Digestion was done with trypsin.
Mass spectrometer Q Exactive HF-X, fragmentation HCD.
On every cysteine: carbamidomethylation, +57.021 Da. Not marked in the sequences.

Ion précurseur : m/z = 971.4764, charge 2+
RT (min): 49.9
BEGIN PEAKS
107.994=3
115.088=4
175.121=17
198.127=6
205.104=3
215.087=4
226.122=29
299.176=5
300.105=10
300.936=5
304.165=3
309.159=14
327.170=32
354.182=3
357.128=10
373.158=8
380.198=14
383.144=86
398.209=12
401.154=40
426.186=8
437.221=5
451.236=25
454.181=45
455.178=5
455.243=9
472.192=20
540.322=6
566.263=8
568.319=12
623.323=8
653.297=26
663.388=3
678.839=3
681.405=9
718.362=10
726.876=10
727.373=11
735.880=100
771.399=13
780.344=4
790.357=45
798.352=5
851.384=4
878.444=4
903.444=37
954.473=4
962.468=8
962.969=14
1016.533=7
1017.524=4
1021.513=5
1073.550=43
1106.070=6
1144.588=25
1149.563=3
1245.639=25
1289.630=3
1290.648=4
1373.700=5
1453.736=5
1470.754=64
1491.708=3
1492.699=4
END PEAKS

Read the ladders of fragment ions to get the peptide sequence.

The precursor is at m/z 971.4764, its charge is 2+, and its neutral mass is 1940.938 Da.

y series, read from the C-terminus, beginning at water plus a proton (19.018):
y1 175.121: +156.103 = R
y2 304.165: +129.044 = E
y3 451.236: +147.071 = F
y4 566.263: +115.027 = D
y5 653.297: +87.034 = S
y6 790.357: +137.060 = H
y7 903.444: +113.087 = L/I
y8 1016.533: +113.089 = L/I
y9 1073.550: +57.017 = G
y10 1144.588: +71.038 = A
y11 1245.639: +101.051 = T
y12 1373.700: +128.061 = Q
y13 1470.754: +97.054 = P
Spacing between the final y ion and MH+: 471.19 = a gap, not read here

Here is the b series, read from the N-terminus and starting from a proton (1.007):
b? 300.105: +299.098 = a gap, not read here
b? 401.154: +101.049 = T
b? 472.192: +71.038 = A
b? 798.352: +326.160 = a gap, not read here
b? 1491.708: +693.356 = a gap, not read here
Subtracting water and the last b ion from MH+: 432.23 = a gap, not read here

Sequence with mass gaps: [299.098]TAPQTAGLLHSDFER. Any L could be I.

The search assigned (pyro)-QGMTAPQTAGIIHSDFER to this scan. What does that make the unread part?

Gap 299.098 -> (pyro)-QGM (299.094)
Total: 1940.905 Da calculated, 1940.938 Da from the precursor.

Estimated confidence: high
Fragment annotation:
y1: 175.121
PQ-CO internal: 198.127
PQ internal: 226.122
b3: 300.105
y2: 304.165
PQT-H2O internal: 309.159
PQT internal: 327.170
a4: 373.158
b4-H2O: 383.144
TAPQ internal: 398.209
b4: 401.154
y3: 451.236
b5-H2O: 454.181
b5: 472.192
y4: 566.263
PQTAGI internal: 568.319
y11 2+: 623.323
y5: 653.297
y12-NH3 2+: 678.839
y13-H2O 2+: 726.876
y13-NH3 2+: 727.373
y13 2+: 735.880
y14 2+: 771.399
b8-H2O: 780.344
y6: 790.357
b8: 798.352
b9-H2O: 851.384
y16-H2O 2+: 878.444
y7: 903.444
precursor-H2O 2+: 962.468
precursor-H2O 2+ isotope: 962.969
y8: 1016.533
y9: 1073.550
y10: 1144.588
y11: 1245.639
y12: 1373.700
y13-NH3: 1453.736
y13: 1470.754
b15: 1491.708
b15 isotope: 1492.699